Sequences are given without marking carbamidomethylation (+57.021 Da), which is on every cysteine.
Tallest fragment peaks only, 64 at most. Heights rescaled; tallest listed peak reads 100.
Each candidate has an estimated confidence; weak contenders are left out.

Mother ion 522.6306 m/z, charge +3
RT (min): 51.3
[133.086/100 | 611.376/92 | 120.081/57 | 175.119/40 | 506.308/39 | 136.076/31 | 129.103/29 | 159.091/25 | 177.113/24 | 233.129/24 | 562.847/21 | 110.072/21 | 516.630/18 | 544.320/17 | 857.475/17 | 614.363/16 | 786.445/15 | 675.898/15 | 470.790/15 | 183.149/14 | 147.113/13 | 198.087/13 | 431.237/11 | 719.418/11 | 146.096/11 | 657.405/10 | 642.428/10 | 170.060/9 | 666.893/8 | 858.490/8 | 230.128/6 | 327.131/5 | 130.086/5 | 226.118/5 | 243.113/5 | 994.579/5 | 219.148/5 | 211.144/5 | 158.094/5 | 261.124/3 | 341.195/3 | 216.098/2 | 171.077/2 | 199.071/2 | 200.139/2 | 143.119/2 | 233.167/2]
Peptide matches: {"QSEPLAGLRPTLQR": "very strong"}
PTMs: none | Monoisotopic mass: 1564.8685 Da | Error: +0.9 ppm | Intensity explained: 38% | Cleavages seen: 8 of 13 | Measured neutral mass: 1564.870 Da | Order taken from the database: G7-R9, P10-Q13
Assignments: 158.09 = y1-NH3; 175.12 = y1; 198.09 = b2-H2O; 199.07 = b2-NH3; 216.10 = b2; 327.13 = b3-H2O; 470.79 = y8²⁺; 506.31 = y9²⁺; 516.63 = precursor-H2O³⁺; 562.85 = y10²⁺; 611.38 = y11²⁺; 614.36 = y5; 666.89 = y12-H2O²⁺; 675.90 = y12²⁺; 719.42 = y13²⁺; 994.58 = y9-NH3

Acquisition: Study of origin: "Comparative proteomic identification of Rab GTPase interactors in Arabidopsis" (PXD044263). The analysed material came from Arabidopsis thaliana. Recorded for this sample: strain: Col-0; material: roots; treatment: naphthyl acetic acid; dose: 5 µM; time: 3 days after treatment (17 days growth); medium: 0.3x Murashige and Skoog, 1% sucrose, liquid; extract: anti-GFP co-immunoprecipitation of crosslinked microsomes. Digestion of the proteins employed trypsin. Mass spectrometer used: Q Exactive.